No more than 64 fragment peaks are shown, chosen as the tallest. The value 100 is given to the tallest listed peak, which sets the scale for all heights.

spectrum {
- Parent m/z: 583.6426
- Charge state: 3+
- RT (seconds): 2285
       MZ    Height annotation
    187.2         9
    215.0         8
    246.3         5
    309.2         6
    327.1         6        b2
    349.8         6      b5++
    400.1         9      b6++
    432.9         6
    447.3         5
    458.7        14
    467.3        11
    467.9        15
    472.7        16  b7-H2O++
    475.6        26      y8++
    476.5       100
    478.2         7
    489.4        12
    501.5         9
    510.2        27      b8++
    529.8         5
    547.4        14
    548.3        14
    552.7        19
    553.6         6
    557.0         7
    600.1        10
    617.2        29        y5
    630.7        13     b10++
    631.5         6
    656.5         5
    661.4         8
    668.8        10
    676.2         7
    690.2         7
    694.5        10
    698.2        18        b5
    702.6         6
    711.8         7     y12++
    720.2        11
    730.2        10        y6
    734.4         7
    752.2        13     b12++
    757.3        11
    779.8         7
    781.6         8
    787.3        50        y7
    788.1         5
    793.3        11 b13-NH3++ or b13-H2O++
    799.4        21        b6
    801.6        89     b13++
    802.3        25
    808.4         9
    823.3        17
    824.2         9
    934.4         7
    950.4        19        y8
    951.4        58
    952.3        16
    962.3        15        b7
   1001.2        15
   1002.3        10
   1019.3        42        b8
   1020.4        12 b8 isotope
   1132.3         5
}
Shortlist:
1) (cam)-IRQGWTYGIQQDVK 70%

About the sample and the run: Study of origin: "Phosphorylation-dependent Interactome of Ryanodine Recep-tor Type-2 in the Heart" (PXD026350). Biological source: Mus musculus. Sample conditions: material: heart ventricle lysate. Enzyme: trypsin. Precursors were fragmented using CID; instrument: LTQ Orbitrap Discovery. Fragment masses are of low resolution, good to about 0.5 m/z.